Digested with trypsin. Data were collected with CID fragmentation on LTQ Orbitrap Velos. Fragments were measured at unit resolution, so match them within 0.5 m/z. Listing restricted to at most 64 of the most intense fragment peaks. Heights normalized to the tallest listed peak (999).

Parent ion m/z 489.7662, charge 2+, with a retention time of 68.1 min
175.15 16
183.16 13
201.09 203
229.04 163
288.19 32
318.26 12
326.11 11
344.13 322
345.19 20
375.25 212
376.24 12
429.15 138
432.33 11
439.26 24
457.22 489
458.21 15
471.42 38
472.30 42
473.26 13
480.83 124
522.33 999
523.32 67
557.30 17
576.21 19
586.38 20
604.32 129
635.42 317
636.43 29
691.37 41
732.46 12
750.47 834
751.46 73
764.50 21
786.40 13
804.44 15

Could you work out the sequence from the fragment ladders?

A neutral mass of 977.518 Da follows from the precursor at m/z 489.7662 with charge 2+.

y series, reading in from the C-terminus, initial value water plus a proton (19.018):
y1 175.15: +156.13 = R
y2 288.19: +113.04 = L/I
y3 375.25: +87.06 = S
y4 522.33: +147.08 = F
y5 635.42: +113.09 = L/I
y6 750.47: +115.05 = D
What is left from the last y ion to MH+: 228.06 = a gap that could be D + L/I, or E + V, or M + P, or N + N

b ions read from the N-terminal end; the starting point is a proton (1.007):
b2 229.04: +228.03 = a gap that could be D + L/I, or E + V, or M + P, or N + N
b3 344.13: +115.09 = D
b4 457.22: +113.09 = L/I
b5 604.32: +147.10 = F
b6 691.37: +87.05 = S
b7 804.44: +113.07 = L/I
Delta mass, final b ion to full peptide (MH+ minus water): 156.07 = R

Partial sequence: {228.03}DLFSLR. Each L may be isoleucine.

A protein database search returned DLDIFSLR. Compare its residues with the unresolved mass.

228.03 = DL (calculated 228.111)
Whole peptide: calculated 977.518 Da, measured 977.518.

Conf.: firm
Labelled peaks: 175.15 [y1]; 201.09 [a2]; 229.04 [b2]; 288.19 [y2]; 344.13 [b3]; 375.25 [y3]; 376.24 [y3 isotope]; 439.26 [b4-18]; 457.22 [b4]; 458.21 [b4 isotope]; 480.83 [prec-18(2+)]; 522.33 [y4]; 523.32 [y4 isotope]; 604.32 [b5]; 635.42 [y5]; 636.43 [y5 isotope]; 691.37 [b6]; 750.47 [y6]; 751.46 [y6 isotope]; 804.44 [b7]